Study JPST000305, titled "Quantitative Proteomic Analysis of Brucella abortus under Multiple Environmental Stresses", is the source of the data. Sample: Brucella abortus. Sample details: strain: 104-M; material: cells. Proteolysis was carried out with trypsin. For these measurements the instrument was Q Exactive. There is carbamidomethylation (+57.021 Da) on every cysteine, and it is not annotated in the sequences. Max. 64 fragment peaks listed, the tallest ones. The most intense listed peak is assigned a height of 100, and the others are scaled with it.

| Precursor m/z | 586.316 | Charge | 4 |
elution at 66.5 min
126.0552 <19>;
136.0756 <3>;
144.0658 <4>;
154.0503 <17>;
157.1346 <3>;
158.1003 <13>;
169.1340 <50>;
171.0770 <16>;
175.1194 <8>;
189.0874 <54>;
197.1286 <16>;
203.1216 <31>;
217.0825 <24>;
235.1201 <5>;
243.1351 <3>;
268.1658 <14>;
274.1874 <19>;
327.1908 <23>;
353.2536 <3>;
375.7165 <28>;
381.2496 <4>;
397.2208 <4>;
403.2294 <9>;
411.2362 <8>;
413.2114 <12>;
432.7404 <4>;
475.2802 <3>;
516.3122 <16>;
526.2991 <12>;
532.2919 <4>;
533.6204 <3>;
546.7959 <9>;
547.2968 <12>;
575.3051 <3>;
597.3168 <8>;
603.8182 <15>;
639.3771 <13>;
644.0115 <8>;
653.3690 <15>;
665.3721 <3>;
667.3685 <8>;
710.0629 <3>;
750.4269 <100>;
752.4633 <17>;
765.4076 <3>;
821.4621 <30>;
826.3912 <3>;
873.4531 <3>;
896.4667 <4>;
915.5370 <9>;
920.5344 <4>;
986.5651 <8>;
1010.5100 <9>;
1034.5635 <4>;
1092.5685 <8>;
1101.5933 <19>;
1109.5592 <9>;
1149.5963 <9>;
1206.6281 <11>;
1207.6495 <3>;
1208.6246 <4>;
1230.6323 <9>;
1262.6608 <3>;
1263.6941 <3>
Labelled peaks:
175.1194,y1 +R
274.1874,y2 +V
403.2294,y3 +E
516.3122,y4 +I
653.3690,y5 +H
327.1908,y5^2
750.4269,y6 +P
375.7165,y6^2
821.4621,y7 +A
411.2362,y7^2
920.5344,y8 +V
1034.5635,y9 +N
1149.5963,y10 +D
575.3051,y10^2
1262.6608,y11 +L
667.3685,y12^2 +A
533.6204,y14^3 +HQ
873.4531,y15^2 +F
644.0115,y17^3 +AL
532.2919,y19^4 +PV
217.0825,b2 +SE
597.3168,b6
189.0874,a2
169.1340,int(PV-28)
197.1286,int(PV)
235.1201,int(PH)
243.1351,int(IE)
268.1658,int(PVA)
381.2496,int(PVAL)
665.3721,int(PVALFH)
Putative peptide: SEPVALFHQALDNVAPHIEVR
Reliability: confident
Other possibilities: none
Calculated monoisotopic mass: 2341.2179 Da
Explained intensity: 61%
Bonds covered: 16 of 20
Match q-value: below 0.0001
From protein: Small ribosomal subunit protein uS7 (rpsG, Q57CQ4)
Protein positions: 56-76
Measured neutral mass: 2341.235 Da
Residues the ladder does not order: S1-E2, P3-V4, A5-L6, H8-Q9
Probable second peptide in the scan: MVADLEDAYILLHEK (3+), giving y3 413.2114, y4 526.2991, y6 752.4633, y8 986.5651, y9 1101.5933, y10 1230.6323